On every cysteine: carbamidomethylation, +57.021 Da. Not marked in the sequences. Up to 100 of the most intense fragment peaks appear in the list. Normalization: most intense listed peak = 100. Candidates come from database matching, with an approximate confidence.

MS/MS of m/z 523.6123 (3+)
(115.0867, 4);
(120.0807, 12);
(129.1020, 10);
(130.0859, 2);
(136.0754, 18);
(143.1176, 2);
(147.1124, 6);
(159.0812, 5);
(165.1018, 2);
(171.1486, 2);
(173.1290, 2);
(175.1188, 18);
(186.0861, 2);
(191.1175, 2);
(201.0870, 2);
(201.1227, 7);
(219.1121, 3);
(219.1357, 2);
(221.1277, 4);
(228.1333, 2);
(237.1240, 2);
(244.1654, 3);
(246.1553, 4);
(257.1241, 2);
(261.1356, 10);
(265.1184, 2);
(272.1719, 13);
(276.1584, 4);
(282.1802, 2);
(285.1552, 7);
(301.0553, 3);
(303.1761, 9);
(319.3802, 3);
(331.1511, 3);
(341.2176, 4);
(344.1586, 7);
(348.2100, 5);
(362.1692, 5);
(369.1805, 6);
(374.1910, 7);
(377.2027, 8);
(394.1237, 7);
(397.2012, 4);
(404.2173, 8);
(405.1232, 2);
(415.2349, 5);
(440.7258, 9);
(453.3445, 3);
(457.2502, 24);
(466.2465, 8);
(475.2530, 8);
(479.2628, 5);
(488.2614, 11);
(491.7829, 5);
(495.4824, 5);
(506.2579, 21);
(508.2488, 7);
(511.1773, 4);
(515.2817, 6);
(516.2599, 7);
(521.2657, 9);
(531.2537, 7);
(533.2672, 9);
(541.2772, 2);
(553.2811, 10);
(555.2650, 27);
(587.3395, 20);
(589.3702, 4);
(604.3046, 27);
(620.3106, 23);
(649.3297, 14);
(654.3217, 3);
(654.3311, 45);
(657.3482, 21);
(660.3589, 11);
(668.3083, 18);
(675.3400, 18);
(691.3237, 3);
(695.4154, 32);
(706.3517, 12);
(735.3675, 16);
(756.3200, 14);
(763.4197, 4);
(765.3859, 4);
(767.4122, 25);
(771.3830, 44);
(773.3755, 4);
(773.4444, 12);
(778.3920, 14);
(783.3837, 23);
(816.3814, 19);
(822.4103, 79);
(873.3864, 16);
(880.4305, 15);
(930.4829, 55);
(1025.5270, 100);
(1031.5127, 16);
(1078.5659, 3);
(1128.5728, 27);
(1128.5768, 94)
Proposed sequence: AAAGGIPTYIVHDAGR (99%)
Mods: none
Calculated monoisotopic mass: 1567.8107 Da
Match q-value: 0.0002
Protein match: peptidyl-tRNA hydrolase (CHLRE_17g747297v5, A0A2K3CS54)
Residues: 143-158
Order not shown by the fragments: A1-I6, H12-D13, A14-G15
What each peak is: 1128.5768 (y10); 930.4829 (y8); 654.3311 (y6); 555.2650 (y5); 767.4122 (y7); 136.0754 (imm Y); 175.1188 (y1); 1031.5127 (y9); 303.1761 (y3); 475.2530 (internal IPTY); 344.1586 (internal PTY-H2O); 516.2599 (y9^2+); 362.1692 (internal PTY); 115.0867 (a2); 228.1333 (internal GGI); 186.0861 (internal AGG); 257.1241 (internal AAGG)

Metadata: The biological material was derived from Chlamydomonas reinhardtii. The study examines how UV-B exposure changes the proteome of the green alga Chlamydomonas reinhardtii, with attention to photoprotection and light-harvesting complex proteins. Cells were exposed to UV-B or kept under a UV-B-blocking filter, both under dim white light, for 16 h, in three biological replicates each. Sample details: material: cells, membrane-enriched pellet; treatment: UV-B; time: 16 h; medium: High Salt Medium. Protein digestion was performed with trypsin. Source instrument: Q Exactive HF.